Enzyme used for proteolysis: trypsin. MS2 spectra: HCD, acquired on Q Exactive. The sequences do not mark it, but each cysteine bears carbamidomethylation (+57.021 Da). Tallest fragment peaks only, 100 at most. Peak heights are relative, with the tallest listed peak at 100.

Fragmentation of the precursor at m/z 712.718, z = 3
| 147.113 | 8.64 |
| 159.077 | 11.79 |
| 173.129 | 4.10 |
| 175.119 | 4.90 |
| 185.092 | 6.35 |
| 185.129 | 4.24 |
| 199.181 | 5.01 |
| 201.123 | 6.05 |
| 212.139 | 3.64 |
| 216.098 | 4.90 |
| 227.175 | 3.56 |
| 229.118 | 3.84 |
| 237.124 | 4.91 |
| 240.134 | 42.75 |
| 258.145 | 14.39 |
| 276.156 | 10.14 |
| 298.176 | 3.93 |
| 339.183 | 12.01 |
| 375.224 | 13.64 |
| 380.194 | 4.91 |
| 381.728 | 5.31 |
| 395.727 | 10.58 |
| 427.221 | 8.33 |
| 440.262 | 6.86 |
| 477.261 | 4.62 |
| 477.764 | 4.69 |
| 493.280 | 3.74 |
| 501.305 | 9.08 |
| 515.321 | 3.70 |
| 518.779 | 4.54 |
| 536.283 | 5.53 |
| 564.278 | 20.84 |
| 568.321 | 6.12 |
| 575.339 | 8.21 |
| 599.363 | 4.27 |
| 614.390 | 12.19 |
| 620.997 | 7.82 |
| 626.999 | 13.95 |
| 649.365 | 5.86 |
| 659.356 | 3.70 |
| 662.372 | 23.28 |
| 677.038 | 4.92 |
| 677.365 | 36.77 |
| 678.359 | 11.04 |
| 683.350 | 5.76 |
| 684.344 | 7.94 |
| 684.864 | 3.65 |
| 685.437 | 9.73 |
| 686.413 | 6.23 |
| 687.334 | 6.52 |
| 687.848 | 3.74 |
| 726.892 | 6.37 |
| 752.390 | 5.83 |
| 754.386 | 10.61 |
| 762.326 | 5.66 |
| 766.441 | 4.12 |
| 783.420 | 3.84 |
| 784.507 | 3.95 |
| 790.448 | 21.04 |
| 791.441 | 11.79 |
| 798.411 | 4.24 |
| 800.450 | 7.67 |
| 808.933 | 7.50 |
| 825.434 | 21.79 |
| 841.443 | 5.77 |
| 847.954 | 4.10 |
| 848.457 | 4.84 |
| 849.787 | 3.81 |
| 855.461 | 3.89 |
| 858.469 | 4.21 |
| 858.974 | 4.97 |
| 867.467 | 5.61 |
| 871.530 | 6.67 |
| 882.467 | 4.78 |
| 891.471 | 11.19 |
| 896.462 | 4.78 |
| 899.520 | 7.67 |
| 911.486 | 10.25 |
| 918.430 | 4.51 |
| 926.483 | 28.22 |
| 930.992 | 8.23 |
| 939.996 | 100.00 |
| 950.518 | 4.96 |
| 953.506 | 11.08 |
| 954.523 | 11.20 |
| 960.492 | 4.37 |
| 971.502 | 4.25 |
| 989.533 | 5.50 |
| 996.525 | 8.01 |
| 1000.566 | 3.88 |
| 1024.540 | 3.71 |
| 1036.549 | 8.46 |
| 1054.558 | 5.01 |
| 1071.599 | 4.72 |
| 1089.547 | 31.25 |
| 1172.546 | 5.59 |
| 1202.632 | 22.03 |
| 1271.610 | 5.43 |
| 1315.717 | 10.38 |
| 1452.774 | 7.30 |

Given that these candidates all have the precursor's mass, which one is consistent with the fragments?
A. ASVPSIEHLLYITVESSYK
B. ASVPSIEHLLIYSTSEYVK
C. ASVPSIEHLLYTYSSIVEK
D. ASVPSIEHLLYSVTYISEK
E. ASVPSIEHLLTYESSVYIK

It is C, ASVPSIEHLLYTYSSIVEK.

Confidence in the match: very likely, 90%
Matched peaks:
147.113  y1
159.077  b2
173.129  int(SI-CO)
185.092  int(PS)
199.181  int(LL-CO)
201.123  int(SI)
227.175  int(LL)
229.118  int(VE)
240.134  b3-H2O
258.145  b3
276.156  y2
298.176  int(PSI)
375.224  y3
380.194  int(IEH)
427.221  int(PSIE)
493.280  int(IEHL)
564.278  int(PSIEH)
575.339  y5
626.999  y16 3+
662.372  y6
677.365  int(PSIEHL)
726.892  y12 2+
825.434  y7
847.954  y14 2+
848.457  y14 2+ isotope
882.467  y15-H2O 2+
891.471  y15 2+
926.483  y8
930.992  b17 2+
939.996  y16 2+
989.533  y17 2+
1024.540  y18-NH3 2+
1089.547  y9
1202.632  y10
1315.717  y11
1452.774  y12
Further peaks fit a co-eluting peptide: SDDLLDRLEDVLADQPPAR [z=3] - y1 175.119, y4 440.262, y5 568.321, y6 683.350, y7 754.386, y8 867.467, b10 1172.546, b11 1271.610